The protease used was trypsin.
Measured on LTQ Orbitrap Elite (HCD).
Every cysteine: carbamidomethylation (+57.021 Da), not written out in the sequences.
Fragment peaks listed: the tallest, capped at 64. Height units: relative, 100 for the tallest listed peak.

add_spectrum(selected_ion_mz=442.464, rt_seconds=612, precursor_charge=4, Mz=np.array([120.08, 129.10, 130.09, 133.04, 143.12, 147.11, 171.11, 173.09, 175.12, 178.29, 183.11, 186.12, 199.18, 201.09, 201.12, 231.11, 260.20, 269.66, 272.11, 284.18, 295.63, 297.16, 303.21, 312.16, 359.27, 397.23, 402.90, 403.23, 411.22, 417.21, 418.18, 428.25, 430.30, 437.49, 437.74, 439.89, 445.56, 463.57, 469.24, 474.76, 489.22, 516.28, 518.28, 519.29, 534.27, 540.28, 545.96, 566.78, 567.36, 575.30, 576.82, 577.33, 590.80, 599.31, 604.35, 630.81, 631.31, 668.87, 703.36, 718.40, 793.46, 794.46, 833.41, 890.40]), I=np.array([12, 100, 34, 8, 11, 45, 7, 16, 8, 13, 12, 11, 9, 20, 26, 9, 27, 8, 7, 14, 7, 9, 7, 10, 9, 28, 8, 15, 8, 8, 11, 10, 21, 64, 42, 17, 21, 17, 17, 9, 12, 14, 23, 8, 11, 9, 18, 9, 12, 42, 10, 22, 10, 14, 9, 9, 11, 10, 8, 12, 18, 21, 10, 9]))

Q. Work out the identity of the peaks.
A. {"129.10": "y(1)-H2O", "130.09": "y(1)-NH3", "133.04": "a(1)", "147.11": "y(1)", "260.20": "y(2)", "272.11": "b(2)-NH3", "418.18": "b(3)", "474.76": "y(7)^2+", "489.22": "b(4)", "518.28": "y(8)^2+", "566.78": "y(9)-NH3^2+", "575.30": "y(9)^2+", "630.81": "y(10)-H2O^2+", "631.31": "y(10)-NH3^2+"}

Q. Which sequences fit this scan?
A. CKEAENSRLCMQIK, probability 99%
Likely interfering peptide: KAEVEGKDLPEHAVLK [z=4] - y(3) 359.27, b(4) 428.25, y(4) 430.30, y(5) 567.36, y(7) 793.46